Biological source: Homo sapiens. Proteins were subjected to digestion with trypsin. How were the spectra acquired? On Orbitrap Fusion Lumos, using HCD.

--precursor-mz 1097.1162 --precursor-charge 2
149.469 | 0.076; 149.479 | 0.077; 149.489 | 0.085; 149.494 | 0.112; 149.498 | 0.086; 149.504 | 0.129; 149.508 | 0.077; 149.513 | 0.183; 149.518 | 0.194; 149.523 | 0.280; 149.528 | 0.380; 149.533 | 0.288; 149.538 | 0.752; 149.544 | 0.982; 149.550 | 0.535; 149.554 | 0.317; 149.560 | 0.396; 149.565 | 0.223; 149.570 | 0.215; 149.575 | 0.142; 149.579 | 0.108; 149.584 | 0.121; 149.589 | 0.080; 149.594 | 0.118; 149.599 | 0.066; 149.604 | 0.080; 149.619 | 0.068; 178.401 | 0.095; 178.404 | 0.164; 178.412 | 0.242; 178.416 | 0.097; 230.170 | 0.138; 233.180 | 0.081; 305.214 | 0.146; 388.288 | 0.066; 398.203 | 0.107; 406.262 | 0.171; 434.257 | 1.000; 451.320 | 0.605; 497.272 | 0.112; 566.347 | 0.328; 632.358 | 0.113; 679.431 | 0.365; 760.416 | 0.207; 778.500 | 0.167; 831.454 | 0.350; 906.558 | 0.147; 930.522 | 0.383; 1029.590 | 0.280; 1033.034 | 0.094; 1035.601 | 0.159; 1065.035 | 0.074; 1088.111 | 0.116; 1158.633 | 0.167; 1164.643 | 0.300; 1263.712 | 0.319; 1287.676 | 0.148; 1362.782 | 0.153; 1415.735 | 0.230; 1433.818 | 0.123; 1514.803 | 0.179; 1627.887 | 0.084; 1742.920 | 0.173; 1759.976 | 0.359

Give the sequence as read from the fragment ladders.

The neutral mass of the precursor (m/z 1097.1162, 2+) is 2192.218 Da.

Reading from the C-terminal end, the y series starts at water plus a proton (19.018):
y1 451.320: +432.302 = K(+304.21)
y2 566.347: +115.027 = D
y3 679.431: +113.084 = L/I
y4 778.500: +99.069 = V
y5 906.558: +128.058 = Q
y6 1035.601: +129.043 = E
y7 1164.643: +129.042 = E
y8 1263.712: +99.069 = V
y9 1362.782: +99.070 = V
y10 1433.818: +71.036 = A
y? 1759.976: +326.158 = a gap of unknown composition
What remains between the final y ion and the whole peptide (MH+)? 433.25 = E with the terminal +304.21

With a proton (1.007) as the starting point, the b ladder from the N-terminus reads:
b1 434.257: +433.250 = E with the terminal +304.21
b3 632.358: +198.101 = possibly P + T (order not shown)
b4 760.416: +128.058 = Q
b5 831.454: +71.038 = A
b6 930.522: +99.068 = V
b7 1029.590: +99.068 = V
b8 1158.633: +129.043 = E
b9 1287.676: +129.043 = E
b10 1415.735: +128.059 = Q
b11 1514.803: +99.068 = V
b12 1627.887: +113.084 = L/I
b13 1742.920: +115.033 = D
Remaining mass between the last b ion and MH+ - H2O: 432.29 = K(+304.21)

Together the steps give (tmtpro)-E[198.101]QAVVEEQVLDK(tmtpro), with each open stretch written as its mass. I and L are not distinguished.

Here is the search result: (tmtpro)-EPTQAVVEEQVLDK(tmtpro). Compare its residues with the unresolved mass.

198.101 = PT (calculated 198.100)
Whole peptide: calculated 2192.219 Da, measured 2192.218.

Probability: 99%
Interpreted peaks: b1 at 434.26; y1 at 451.32; b6 at 930.52; y3 at 679.43; y13 at 1759.98; b5 at 831.45; y2 at 566.35; y8 at 1263.71; y7 at 1164.64; b7 at 1029.59; b10 at 1415.74; b4 at 760.42; b11 at 1514.80; b13 at 1742.92; a1 at 406.26; y4 at 778.50; b8 at 1158.63; y6 at 1035.60; y9 at 1362.78; b9 at 1287.68; y5 at 906.56; intact tag at 305.21; y10 at 1433.82; precursor-H2O 2+ at 1088.11; b3 at 632.36; int PTQAV at 497.27; int PTQA at 398.20; b12 at 1627.89